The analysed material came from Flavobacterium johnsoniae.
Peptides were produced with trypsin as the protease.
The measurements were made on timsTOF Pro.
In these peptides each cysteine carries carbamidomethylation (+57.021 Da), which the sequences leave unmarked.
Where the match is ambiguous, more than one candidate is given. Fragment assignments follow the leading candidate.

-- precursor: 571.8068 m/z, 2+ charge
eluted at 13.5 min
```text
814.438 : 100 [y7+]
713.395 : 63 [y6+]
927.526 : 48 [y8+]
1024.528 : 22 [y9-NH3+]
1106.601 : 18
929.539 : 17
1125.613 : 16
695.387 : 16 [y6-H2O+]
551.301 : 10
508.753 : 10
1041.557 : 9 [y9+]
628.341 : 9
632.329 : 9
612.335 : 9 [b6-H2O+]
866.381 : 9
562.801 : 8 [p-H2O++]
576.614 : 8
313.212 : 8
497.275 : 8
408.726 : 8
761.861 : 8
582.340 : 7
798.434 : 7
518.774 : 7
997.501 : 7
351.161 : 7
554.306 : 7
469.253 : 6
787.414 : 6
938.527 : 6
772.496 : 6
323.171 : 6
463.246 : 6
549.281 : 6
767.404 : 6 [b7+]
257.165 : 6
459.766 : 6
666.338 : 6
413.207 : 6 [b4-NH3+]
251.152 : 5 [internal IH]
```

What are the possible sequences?
TNITSIHTQK
Certainty: 0.90

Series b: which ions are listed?
b7.

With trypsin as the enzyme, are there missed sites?
Missed sites: 0.